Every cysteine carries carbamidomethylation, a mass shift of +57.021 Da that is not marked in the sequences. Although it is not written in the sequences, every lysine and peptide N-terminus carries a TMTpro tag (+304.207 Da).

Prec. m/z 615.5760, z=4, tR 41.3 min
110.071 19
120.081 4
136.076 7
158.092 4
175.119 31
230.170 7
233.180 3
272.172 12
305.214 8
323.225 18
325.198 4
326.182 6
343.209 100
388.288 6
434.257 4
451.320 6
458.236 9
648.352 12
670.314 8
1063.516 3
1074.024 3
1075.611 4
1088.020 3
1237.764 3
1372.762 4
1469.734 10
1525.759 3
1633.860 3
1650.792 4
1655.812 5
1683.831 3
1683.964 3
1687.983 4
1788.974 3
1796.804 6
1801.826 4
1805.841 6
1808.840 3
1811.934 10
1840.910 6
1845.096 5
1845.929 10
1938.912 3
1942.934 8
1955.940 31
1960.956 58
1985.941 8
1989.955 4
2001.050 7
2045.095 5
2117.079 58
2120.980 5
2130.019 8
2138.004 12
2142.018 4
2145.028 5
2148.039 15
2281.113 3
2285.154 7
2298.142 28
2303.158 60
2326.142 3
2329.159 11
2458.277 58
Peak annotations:
m/z 175.119: y(1) +R
m/z 343.209: y(3) +PA
m/z 458.236: y(4) +D
m/z 670.314: y(6) +PD
m/z 1811.934: y(12)
m/z 434.257: b(1) +E
m/z 648.352: b(3) +VD
m/z 1372.762: b(6) +EYK
m/z 1633.860: b(8) +NF
m/z 2117.079: b(12)
m/z 2285.154: b(14) +PA
m/z 158.092: y(1)-NH3
m/z 325.198: y(3)-H2O
m/z 326.182: y(3)-NH3
m/z 120.081: imm F
m/z 136.076: imm Y
m/z 305.214: tag ion
Assignment: EVDEYKNFRPDDPAR (99%)
Mods: only the fixed ones
Chemical formula: C96[13C]14H169N25[15N]4O34
Calculated monoisotopic mass: 2458.2738 Da
Precursor mass error: +0.5 ppm
Share of listed intensity explained: 36%
Backbone bonds with an ion: 8 of 14
Protein match: Dynamin-1 (Dnm1, P21575)
Location: 310-324
Taxon: Rattus norvegicus
Precursor neutral mass: 2458.275 Da

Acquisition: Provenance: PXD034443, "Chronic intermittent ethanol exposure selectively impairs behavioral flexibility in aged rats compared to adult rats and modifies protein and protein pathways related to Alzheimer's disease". The sample material stems from Rattus norvegicus. Experimental condition: material: hippocampus; time: young adult (8 weeks old at start); tmt mix: ethanol gavage and water gavage rats; fraction: 17. Peptides were produced with trypsin as the protease. The mass spectrometer used for acquisition was Q Exactive HF.